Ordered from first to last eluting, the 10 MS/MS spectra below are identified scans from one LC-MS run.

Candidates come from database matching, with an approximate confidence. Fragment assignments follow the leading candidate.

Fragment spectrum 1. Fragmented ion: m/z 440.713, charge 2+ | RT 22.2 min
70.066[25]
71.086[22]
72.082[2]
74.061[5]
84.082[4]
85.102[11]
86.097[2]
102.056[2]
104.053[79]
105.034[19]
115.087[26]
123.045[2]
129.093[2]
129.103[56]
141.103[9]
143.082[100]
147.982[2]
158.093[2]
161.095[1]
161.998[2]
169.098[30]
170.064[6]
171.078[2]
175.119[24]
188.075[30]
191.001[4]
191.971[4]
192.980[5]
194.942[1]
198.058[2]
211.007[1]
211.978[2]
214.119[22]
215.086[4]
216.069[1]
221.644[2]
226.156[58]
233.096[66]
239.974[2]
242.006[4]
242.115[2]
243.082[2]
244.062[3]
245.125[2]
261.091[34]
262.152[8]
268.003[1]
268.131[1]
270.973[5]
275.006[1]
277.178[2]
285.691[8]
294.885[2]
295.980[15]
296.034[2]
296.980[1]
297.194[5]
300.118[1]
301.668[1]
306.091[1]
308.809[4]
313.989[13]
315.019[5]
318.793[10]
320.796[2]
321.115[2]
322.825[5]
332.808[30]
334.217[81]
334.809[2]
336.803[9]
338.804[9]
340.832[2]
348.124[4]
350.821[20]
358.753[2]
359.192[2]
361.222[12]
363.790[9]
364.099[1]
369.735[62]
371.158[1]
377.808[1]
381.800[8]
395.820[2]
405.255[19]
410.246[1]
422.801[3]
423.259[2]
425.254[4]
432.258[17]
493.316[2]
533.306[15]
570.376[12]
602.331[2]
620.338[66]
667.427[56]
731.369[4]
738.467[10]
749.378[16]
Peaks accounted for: immonium V 72.082, immonium T 74.061, immonium E 102.056, immonium M 104.053, y1-NH3+ 158.093, y1+ 175.119, a2+ 233.096, b2-H2O+ 243.082, y2-NH3+ 245.125, b2+ 261.091, y2+ 262.152, y6-H2O++ 301.668, b3+ 348.124, int(STAV) 359.192, y3+ 361.222, y4+ 432.258, y5+ 533.306, y6-H2O+ 602.331, y6+ 620.338, y7-H2O+ 731.369, y7+ 749.378
Rank 1: MESTAVSR
Confidence: 99%
PTMs: none | Bond coverage: 7 of 7 | Observed mass: 879.411 Da | Stretches of unproven order: none

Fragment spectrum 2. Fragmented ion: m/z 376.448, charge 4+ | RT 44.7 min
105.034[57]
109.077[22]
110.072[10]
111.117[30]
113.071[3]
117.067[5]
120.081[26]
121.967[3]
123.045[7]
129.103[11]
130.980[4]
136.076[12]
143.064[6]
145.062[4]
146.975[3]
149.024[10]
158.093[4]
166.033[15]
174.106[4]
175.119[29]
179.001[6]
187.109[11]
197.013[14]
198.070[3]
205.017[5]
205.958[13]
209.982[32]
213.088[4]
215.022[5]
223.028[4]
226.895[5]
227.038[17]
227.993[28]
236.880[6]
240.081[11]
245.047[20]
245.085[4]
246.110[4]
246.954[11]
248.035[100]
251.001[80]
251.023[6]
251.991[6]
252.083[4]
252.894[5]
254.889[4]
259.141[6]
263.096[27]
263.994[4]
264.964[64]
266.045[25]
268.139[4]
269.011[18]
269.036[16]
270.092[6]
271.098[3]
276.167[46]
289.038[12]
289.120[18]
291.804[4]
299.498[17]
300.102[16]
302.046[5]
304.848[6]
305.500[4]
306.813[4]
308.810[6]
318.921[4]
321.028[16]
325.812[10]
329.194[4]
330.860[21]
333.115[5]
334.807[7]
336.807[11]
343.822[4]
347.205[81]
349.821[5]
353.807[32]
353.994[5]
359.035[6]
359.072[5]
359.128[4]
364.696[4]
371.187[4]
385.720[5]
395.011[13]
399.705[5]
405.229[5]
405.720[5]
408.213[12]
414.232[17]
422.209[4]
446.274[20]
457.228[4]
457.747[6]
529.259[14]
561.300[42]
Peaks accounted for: immonium H 110.072, a2+ 117.067, immonium F 120.081, b2+ 145.062, y1-NH3+ 158.093, y3++ 174.106, y1+ 175.119, b3+ 246.110, y2-NH3+ 259.141, y2+ 276.167, y3-H2O+ 329.194, y3+ 347.205, b8++ 422.209, y4+ 446.274, b10++ 529.259, y5+ 561.300
Rank 1: SGTAHKNFVDVATR
Confidence: 99%
PTMs: none | Bond coverage: 8 of 13 | Observed mass: 1501.763 Da | Stretches of unproven order: S1-G2, A4-F8

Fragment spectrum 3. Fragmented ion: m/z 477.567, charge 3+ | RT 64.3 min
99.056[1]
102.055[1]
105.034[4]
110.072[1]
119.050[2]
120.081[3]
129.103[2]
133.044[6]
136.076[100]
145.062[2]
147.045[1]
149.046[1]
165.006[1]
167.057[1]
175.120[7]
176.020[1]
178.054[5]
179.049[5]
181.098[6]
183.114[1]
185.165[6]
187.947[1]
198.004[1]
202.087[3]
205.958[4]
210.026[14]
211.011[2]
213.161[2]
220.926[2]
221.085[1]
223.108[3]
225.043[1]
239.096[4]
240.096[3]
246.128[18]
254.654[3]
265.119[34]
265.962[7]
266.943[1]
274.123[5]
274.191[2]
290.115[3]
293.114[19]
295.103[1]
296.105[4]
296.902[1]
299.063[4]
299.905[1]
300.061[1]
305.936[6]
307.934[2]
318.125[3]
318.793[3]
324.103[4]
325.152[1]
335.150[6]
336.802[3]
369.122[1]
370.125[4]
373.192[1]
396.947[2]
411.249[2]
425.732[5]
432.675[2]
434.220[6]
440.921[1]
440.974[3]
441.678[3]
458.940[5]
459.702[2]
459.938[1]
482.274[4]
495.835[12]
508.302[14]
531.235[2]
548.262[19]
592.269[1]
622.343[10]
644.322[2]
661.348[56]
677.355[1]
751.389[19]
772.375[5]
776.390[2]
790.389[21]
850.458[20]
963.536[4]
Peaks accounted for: immonium E 102.055, immonium H 110.072, immonium C(cam) 133.044, immonium Y 136.076, b2+ 145.062, y1+ 175.120, y4++ 254.654, y2+ 274.191, b3-H2O+ 290.115, int(C[Carbamidomethyl]IV) 373.192, y3+ 411.249, y7++ 425.732, y8++ 482.274, y4+ 508.302, y5+ 622.343, y6+ 751.389, y7+ 850.458, y8+ 963.536
Rank 1: GSYC[Carbamidomethyl]IVENPHVR
Confidence: 99%
PTMs: carbamidomethylation on C4 | Bond coverage: 9 of 11 | Observed mass: 1429.679 Da | Stretches of unproven order: G1-S2, Y3-C4
Further peaks fit a co-eluting peptide: YELNVC[Carbamidomethyl]R, charge 2, m/z 477.23; its peaks: b2+ 293.114, y2+ 335.150, y3+ 434.220, y4+ 548.262, y5+ 661.348, y6+ 790.389

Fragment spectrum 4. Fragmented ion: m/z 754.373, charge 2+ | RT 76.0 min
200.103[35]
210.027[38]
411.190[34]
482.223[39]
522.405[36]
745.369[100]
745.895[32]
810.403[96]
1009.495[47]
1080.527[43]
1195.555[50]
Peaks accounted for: b2+ 200.103, b4-NH3+ 411.190, b5-NH3+ 482.223, p-H2O++ 745.369, y7+ 810.403, y9+ 1009.495, y10+ 1080.527, y11+ 1195.555
Rank 1: QALDAAQSSQDFVK
Confidence: 90%
PTMs: none | Bond coverage: 5 of 13 | Observed mass: 1506.731 Da | Stretches of unproven order: Q1-A2, A6-Q7, S8-K14

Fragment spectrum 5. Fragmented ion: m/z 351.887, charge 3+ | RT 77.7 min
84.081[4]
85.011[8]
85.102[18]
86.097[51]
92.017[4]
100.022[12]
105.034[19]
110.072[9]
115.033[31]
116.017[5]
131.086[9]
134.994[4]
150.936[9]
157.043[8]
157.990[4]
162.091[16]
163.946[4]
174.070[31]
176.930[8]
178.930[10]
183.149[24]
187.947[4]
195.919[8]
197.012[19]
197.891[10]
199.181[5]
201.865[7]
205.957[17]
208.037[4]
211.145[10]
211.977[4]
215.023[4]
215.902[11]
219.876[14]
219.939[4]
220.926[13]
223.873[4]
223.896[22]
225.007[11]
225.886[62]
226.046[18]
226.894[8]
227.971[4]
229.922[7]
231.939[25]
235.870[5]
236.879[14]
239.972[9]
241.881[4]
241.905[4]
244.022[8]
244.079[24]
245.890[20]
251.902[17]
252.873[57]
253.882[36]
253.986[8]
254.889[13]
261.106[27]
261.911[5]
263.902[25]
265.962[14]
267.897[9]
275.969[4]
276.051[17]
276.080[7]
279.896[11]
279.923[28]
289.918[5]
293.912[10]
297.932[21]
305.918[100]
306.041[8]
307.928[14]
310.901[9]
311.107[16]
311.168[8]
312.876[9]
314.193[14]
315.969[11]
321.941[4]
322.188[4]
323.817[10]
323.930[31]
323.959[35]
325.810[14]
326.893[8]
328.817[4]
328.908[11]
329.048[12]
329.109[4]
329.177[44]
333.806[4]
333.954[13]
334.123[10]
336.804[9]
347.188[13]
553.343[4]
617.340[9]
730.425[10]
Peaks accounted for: immonium K-NH3 84.081, immonium L/I 86.097, immonium H 110.072, a2+ 183.149, b2+ 211.145, y8+++ 314.193, y5+ 617.340, y6+ 730.425
Rank 1: LPIIAHVYK
Confidence: 85%
Close rivals: other (15%)
PTMs: none | Bond coverage: 4 of 8 | Observed mass: 1052.639 Da | Stretches of unproven order: A5-K9

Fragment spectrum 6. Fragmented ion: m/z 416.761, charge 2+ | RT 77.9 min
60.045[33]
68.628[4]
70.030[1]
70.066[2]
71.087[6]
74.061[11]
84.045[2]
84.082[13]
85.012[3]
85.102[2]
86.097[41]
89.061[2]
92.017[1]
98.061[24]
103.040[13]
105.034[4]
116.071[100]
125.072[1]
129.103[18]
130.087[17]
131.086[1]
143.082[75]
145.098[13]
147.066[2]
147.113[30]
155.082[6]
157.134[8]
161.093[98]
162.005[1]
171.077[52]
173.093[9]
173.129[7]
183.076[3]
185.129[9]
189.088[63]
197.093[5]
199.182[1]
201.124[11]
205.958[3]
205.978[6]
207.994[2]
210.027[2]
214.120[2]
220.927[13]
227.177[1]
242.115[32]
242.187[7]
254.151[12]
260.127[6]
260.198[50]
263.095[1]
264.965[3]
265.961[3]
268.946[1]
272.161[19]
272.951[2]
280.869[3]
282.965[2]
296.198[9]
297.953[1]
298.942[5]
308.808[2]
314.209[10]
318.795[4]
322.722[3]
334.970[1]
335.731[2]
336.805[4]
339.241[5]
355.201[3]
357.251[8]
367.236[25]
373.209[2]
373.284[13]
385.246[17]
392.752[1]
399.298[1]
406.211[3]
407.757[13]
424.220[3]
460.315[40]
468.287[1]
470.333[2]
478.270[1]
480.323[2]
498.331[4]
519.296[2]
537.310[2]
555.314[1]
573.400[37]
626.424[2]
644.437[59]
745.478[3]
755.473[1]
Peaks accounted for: a1+ 60.045, immonium T 74.061, immonium K-NH3 84.082, immonium L/I 86.097, y1-H2O+ 129.103, y1-NH3+ 130.087, int(TA-CO) 145.098, y1+ 147.113, int(TA-H2O) 155.082, int(AL-CO) 157.134, a2+ 161.093, b2-H2O+ 171.077, int(TA) 173.093, int(LS-CO) 173.129, int(AL) 185.129, b2+ 189.088, int(IL-CO) 199.182, int(LS) 201.124, int(IL) 227.177, b3-H2O+ 242.115, y2-H2O+ 242.187, int(ALS-H2O) 254.151, b3+ 260.127, y2+ 260.198, int(ALS) 272.161, y6-NH3++ 314.209, y6++ 322.722, b4-H2O+ 355.201, b4+ 373.209, y3+ 373.284, int(ALSI) 385.246, p-H2O++ 407.757, y4+ 460.315, b6-H2O+ 555.314, y5+ 573.400, y6-H2O+ 626.424, y6+ 644.437, y7+ 745.478
Rank 1: STALSILK
Confidence: 99%
PTMs: none | Bond coverage: 7 of 7 | Observed mass: 831.507 Da | Stretches of unproven order: none

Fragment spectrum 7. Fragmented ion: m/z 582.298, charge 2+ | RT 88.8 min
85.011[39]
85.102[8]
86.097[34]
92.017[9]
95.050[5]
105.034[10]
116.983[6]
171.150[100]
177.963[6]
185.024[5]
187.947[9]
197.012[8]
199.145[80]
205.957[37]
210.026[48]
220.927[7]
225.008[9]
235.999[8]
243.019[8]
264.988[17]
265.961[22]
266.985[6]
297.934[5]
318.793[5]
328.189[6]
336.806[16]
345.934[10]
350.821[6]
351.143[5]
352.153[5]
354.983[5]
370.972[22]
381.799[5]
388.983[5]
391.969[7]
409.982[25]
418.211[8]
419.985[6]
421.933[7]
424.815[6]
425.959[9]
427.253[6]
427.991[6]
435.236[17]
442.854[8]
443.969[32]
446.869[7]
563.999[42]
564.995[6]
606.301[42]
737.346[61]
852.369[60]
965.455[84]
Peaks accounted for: immonium L/I 86.097, a2+ 171.150, b2+ 199.145, int(VLD) 328.189, y3-NH3+ 418.211, b4+ 427.253, y3+ 435.236, y5+ 606.301, y6+ 737.346, y7+ 852.369, y8+ 965.455
Rank 1: VVLDMGNPYR
Confidence: 99%
PTMs: none | Bond coverage: 5 of 9 | Observed mass: 1162.581 Da | Stretches of unproven order: G6-N7, P8-R10

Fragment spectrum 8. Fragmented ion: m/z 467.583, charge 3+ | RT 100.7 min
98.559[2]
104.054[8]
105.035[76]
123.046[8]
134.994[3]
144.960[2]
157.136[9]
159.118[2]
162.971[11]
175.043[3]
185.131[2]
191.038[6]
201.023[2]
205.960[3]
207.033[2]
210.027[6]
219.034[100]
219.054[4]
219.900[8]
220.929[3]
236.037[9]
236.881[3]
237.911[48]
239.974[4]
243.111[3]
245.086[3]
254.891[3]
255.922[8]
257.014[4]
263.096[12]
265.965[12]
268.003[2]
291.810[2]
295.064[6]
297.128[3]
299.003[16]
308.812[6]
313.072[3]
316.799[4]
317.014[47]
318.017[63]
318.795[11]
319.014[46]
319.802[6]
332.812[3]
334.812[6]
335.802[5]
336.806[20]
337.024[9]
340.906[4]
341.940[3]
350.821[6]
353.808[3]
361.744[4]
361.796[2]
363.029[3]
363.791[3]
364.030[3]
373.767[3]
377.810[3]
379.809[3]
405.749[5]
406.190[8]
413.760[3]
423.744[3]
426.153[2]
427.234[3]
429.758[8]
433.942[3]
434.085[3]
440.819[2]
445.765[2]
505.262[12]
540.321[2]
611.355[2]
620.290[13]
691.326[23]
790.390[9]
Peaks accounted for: a2+ 157.136, b2+ 185.131, y3+ 406.190, y4+ 505.262, b5+ 540.321, b6+ 611.355, y5+ 620.290, y6+ 691.326, y7+ 790.390
Rank 1: ALINQAVADVC[Carbamidomethyl]AR
Confidence: 90%
PTMs: carbamidomethylation on C11 | Bond coverage: 7 of 12 | Observed mass: 1399.727 Da | Stretches of unproven order: A1-L2, I3-Q5, C11-R13

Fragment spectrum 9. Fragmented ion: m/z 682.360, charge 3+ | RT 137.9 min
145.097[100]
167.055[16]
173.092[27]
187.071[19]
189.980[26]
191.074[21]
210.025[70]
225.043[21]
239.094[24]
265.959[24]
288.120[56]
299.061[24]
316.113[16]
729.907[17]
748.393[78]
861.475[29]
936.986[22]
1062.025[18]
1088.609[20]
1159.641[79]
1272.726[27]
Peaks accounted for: a2+ 145.097, b2+ 173.092, int(AD) 187.071, b3+ 288.120, int(DAE) 316.113, y12++ 729.907, y6+ 748.393, y7+ 861.475, y16++ 936.986, y9+ 1088.609, y10+ 1159.641, y11+ 1272.726
Rank 1: TADAEVWLANLISETKQR
Confidence: 90%
PTMs: none | Bond coverage: 8 of 17 | Observed mass: 2044.058 Da | Stretches of unproven order: T1-A2, A4-V6, N10-L11, S13-R18

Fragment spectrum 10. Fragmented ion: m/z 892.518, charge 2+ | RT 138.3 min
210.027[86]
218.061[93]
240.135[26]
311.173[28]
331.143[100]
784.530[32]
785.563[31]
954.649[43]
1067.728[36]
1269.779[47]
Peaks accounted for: b2+ 218.061, b3+ 331.143, y7+ 784.530, y9+ 954.649, y10+ 1067.728, y12+ 1269.779
Rank 1: GC[Carbamidomethyl]ILASDIAVLNVVIVK
Confidence: 90%
PTMs: carbamidomethylation on C2 | Bond coverage: 6 of 16 | Observed mass: 1783.021 Da | Stretches of unproven order: G1-C2, L4-A5, S6-D7, A9-V10, L11-K17

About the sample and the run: The study's record names Leishmania tarentolae and Trypanosoma cruzi strain CL Brener. The study determines the cryo-EM structure of the 43S pre-initiation complex from Trypanosoma cruzi and compares features with mammals. Mass spectrometry identified the protein composition of purified initiation complexes, including a kinetoplastid-specific DDX60-like helicase. Protein cleavage by trypsin. Acquisition was done on Q Exactive.